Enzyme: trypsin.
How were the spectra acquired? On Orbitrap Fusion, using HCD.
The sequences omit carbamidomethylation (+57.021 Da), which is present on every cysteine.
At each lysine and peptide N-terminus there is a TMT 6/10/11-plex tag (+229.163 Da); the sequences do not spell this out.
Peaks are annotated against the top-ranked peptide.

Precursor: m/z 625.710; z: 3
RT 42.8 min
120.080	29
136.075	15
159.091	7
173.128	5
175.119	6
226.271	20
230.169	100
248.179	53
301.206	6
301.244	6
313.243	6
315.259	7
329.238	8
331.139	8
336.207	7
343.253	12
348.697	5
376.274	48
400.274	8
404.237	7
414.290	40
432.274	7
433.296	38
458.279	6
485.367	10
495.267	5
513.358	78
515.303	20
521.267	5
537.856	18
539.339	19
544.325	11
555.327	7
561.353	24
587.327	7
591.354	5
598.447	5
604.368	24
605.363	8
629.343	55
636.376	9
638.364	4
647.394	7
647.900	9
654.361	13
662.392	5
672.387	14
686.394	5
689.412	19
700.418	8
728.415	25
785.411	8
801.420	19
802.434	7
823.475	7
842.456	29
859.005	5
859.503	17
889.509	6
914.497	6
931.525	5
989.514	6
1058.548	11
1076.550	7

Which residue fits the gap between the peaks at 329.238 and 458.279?
The observed gap, 129.041, agrees with the residue mass of glutamate (E), 129.043.

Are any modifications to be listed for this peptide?
The answer is no.

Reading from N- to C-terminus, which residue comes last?
Lysine (K)

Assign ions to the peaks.
376.274 [y1], 604.368 [y3], 537.856 [y5(2+)], 329.238 [b1], 458.279 [b2], 587.327 [b3], 686.394 [b4], 801.420 [b5], 914.497 [b6], 636.376 [b7(2+)], 700.418 [y8-H2O(2+)], 301.244 [a1], 230.169 [intact tag]

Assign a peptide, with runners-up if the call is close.
- VEEVDLKPMK (confidence 0.99)

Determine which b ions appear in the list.
b1, b2, b3, b4, b5, b6 and b7.